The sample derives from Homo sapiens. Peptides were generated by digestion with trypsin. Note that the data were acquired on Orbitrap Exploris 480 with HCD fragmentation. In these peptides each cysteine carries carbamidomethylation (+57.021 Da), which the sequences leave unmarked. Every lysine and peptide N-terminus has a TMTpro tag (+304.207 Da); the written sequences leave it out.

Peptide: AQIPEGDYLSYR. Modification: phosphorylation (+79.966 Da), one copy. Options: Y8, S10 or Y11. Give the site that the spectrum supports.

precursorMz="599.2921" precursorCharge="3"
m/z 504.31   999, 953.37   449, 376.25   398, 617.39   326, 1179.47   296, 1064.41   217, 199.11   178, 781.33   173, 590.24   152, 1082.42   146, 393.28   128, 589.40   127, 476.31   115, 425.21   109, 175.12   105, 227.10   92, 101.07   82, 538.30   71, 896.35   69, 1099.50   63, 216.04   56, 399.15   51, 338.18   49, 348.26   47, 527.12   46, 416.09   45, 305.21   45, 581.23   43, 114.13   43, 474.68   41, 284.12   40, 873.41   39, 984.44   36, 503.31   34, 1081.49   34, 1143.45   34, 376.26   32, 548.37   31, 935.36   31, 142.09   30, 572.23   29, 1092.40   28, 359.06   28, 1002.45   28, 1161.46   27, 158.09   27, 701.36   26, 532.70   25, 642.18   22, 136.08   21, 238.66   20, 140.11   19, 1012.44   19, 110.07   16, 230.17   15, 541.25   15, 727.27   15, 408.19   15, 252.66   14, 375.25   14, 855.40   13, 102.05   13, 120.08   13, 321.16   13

Modification site Y8, peptide AQIPEGDY(ph)LSYR. The ions y3 at 425.21 and y4 at 538.30 fit Y8 and not S10. It is Y8, and not Y11, that fits y2 at 338.18, y3 at 425.21 and y4 at 538.30.

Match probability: 99%
Peaks accounted for: 101.07 is immonium Q | 102.05 is immonium E | 136.08 is immonium Y | 158.09 is y1-NH3 | 175.12 is y1 | 199.11 is int PE-CO | 216.04 is immonium Y(ph) | 227.10 is int PE | 284.12 is int PEG | 305.21 is tag ion | 321.16 is y2-NH3 | 338.18 is y2 | 348.26 is a1 | 359.06 is int DY(ph) | 376.25 is b1 | 399.15 is int PEGD | 408.19 is y3-NH3 | 416.09 is int GDY(ph) | 425.21 is y3 | 476.31 is a2 | 504.31 is b2 | 538.30 is y4 | 581.23 is y9-H2O++ | 589.40 is a3 | 590.24 is y9++ | 617.39 is b3 | 642.18 is int PEGDY(ph) | 781.33 is y5 | 896.35 is y6 | 935.36 is y7-H2O | 953.37 is y7 | 1064.41 is y8-H2O | 1082.42 is y8 | 1161.46 is y9-H2O | 1179.47 is y9